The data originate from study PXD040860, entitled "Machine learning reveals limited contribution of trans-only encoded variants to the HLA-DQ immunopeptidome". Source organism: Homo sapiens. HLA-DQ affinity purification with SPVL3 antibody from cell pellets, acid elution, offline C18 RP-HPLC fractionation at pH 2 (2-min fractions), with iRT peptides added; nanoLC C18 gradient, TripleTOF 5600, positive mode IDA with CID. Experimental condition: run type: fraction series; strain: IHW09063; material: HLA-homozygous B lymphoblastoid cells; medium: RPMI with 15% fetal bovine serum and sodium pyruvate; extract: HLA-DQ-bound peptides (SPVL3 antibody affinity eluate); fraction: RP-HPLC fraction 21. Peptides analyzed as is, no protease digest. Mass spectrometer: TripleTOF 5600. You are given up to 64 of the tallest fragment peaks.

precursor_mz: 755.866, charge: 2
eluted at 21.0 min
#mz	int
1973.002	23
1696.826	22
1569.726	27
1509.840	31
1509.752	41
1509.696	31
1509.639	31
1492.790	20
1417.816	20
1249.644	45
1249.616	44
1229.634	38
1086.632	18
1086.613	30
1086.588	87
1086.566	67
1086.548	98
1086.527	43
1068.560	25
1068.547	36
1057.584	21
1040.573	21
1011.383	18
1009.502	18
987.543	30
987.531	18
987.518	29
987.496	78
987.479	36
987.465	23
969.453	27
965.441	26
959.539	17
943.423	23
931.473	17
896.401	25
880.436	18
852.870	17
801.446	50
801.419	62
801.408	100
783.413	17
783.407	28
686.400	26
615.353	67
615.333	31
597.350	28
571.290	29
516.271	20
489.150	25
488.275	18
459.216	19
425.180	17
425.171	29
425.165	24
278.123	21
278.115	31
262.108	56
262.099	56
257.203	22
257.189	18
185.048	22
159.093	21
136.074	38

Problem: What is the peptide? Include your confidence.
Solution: KTQSAVADWVYNE
Estimated probability: 99%

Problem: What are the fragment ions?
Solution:
ion	m/z
Imm-Y	136.074
Imm-W	159.093
y2	262.099
y3	425.165
b5	516.271
b6-H2O	597.350
b6	615.353
b7	686.400
b8-H2O	783.407
b8	801.408
y7	896.401
b9-H2O	969.453
b9	987.496
b10-H2O	1068.547
b10	1086.566
b11	1249.616

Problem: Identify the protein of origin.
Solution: Toll-like receptor 9 (TLR9, Q9NR96), residues 878 to 890.